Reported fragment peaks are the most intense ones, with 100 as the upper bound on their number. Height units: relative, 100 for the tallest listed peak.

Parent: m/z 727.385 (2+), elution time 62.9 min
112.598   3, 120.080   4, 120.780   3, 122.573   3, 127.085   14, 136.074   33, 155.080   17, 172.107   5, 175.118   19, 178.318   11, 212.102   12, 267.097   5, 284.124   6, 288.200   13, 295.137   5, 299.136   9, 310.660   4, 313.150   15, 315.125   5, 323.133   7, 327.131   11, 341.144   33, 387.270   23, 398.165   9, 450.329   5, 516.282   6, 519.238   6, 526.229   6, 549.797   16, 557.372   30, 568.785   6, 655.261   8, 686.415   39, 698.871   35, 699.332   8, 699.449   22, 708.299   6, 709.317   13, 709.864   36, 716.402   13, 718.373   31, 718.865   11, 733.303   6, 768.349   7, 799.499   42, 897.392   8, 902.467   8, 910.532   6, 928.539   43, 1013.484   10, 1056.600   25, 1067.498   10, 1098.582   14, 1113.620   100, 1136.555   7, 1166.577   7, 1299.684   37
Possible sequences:
  GPGEGQELEGIVLR | 99%
PTMs: none | Elemental formula: C62H104N18O22 | Monoisotopic mass: 1452.7573 Da | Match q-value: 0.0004 | Order taken from the database: G10-I11
Peak assignments:
ion	m/z
y1	175.118
y2	288.200
y3	387.270
y5	557.372
y6	686.415
y7	799.499
y8	928.539
y9	1056.600
y10	1113.620
y12	1299.684
y13^2	698.871
b2	155.080
b3	212.102
b4	341.144
b5	398.165
b6	526.229
b7	655.261
b8	768.349
b9	897.392
b11	1067.498
y8-18	910.532
b4-18	323.133
a2	127.085
a4	313.150
precursor-18^2	718.373
precursor-17^2	718.865
int(PGE)	284.124

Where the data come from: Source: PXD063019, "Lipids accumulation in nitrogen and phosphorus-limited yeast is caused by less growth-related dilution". Organisms in this study: Yarrowia lipolytica and Rhodotorula toruloides. Sample conditions: strain: IFO0880; material: cells; method: label-free data-dependent acquisition, Orbitrap Fusion Lumos. enzyme=trypsin. Fragmentation mode: HCD.